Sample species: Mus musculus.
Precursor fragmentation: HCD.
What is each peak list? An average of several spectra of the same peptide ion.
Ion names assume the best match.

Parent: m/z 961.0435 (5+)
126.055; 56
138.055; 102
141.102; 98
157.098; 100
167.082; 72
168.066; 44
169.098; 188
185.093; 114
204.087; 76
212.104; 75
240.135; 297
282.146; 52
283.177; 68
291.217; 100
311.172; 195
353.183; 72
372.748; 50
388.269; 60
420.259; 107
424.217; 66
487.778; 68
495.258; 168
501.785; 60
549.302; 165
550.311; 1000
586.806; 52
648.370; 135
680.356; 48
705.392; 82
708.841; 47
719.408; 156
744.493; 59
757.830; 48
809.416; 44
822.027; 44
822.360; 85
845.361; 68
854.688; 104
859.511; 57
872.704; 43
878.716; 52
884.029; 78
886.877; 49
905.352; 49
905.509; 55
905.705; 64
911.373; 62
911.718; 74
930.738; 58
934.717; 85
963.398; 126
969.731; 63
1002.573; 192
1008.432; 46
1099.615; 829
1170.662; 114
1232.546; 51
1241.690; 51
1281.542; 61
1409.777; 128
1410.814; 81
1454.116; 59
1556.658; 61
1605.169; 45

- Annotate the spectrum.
  291.217 [y1+], 420.259 [y2+], 549.302 [y3+], 648.370 [y4+], 719.408 [y5+], 905.509 [y7+], 1002.573 [y8+], 501.785 [y8++], 1099.615 [y9+], 550.311 [y9++], 1170.662 [y10+], 1241.690 [y11+], 1409.777 [y13+], 705.392 [y13++], 744.493 [b4+], 372.748 [b4++], 859.511 [b5+], 487.778 [b6++], 757.830 [b10++], 822.360 [b11++], 886.877 [b12++], 1008.432 [b14++], 1281.542 [b18++], 854.688 [b18+++], 586.806 [b8-H3PO4++], 708.841 [b10-H3PO4++], 1232.546 [b18-H3PO4++], 141.102 [int PA-CO], 157.098 [int PS-CO], 167.082 [int PS-H2O], 169.098 [int PA], 185.093 [int PS], 212.104 [int NP], 240.135 [int PAA], 282.146 [int PSP], 311.172 [int PAAA], 353.183 [int PSPA], 424.217 [int PSPAA], 495.258 [int PSPAAA]

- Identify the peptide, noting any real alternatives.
  [iTRAQ4plex]-VK[iTRAQ4plex]LDDDS[Phospho]EEDEESREC[Carbamidomethyl]QESTSSVANPSPAAAPPSVAVEEK[iTRAQ4plex]
Match confidence: secure

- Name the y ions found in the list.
  y1, y2, y3, y4, y5, y7, y8, y9, y10, y11 and y13.

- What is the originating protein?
  Splicing factor, suppressor of white-apricot homolog (Sfswap, Q3USH5), residues 595 to 634.